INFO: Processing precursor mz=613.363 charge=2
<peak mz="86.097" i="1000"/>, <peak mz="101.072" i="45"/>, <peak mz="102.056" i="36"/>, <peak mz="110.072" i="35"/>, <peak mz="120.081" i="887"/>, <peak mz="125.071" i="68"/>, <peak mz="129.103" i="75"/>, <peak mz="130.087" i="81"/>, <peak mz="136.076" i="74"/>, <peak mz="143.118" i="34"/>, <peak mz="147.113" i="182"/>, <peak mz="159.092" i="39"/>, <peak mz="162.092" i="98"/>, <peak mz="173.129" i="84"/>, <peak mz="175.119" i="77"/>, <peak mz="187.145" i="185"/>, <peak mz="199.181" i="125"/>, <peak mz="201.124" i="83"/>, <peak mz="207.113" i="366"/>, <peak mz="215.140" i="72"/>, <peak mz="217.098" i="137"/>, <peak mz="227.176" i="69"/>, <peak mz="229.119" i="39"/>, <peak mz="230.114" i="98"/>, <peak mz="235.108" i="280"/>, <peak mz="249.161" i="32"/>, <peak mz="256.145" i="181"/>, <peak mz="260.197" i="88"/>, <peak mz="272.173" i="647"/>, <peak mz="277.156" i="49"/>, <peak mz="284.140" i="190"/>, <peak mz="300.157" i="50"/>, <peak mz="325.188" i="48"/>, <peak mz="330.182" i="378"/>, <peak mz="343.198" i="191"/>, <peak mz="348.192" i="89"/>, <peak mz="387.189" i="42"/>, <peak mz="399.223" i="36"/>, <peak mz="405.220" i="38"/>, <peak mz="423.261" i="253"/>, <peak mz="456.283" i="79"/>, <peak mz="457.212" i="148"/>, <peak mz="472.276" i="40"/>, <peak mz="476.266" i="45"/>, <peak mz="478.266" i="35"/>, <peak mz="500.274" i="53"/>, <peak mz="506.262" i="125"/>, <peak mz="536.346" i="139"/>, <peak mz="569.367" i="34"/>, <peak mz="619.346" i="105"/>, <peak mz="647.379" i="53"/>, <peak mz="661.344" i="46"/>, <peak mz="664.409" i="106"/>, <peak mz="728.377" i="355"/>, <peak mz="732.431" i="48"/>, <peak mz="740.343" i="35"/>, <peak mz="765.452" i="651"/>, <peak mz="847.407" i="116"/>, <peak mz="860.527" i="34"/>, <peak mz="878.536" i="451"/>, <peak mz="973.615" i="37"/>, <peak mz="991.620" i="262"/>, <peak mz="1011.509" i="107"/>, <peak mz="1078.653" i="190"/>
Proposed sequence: FSLLTQIYIK, high, 99%
Elemental formula: C60H96N12O15 | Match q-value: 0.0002 | Source protein: SEC-C domain-containing protein (HWQ14_16325, A0A7H8UI14) | Species: Enterobacter cloacae | Measured neutral mass: 1224.711 Da | Residues whose order the peaks leave open: none
Fragment annotation:
86.10 imm(L/I)
101.07 imm(Q)
120.08 imm(F)
129.10 y1-H2O
130.09 y1-NH3
136.08 imm(Y)
147.11 y1
173.13 int. SL-CO
187.15 int. LT-CO
199.18 int. LL-CO
201.12 int. SL
207.11 a2
215.14 int. LT
217.10 b2-H2O
227.18 int. LL
230.11 int. TQ
235.11 b2
249.16 int. IY-CO
260.20 y2
277.16 int. IY
325.19 int. LTQ-H2O
330.18 b3-H2O
343.20 int. LTQ
348.19 b3
423.26 y3
456.28 int. LLTQ
506.26 int. TQIY
536.35 y4
647.38 y5-NH3
664.41 y5
765.45 y6
860.53 y7-H2O
878.54 y7
973.62 y8-H2O
991.62 y8
1078.65 y9

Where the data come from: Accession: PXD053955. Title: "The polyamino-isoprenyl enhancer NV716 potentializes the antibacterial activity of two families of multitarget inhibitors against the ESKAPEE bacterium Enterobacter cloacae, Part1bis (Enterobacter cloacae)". The origin of the sample is Enterobacter cloacae. Conditions of this sample: strain: ATCC 23355; material: cell lysate; extract: streptavidin enrichment of click-labelled proteins. Digestion of the proteins employed trypsin. The data come from Q Exactive Plus. The software merged each recognised isotope cluster into one peak at charge 1.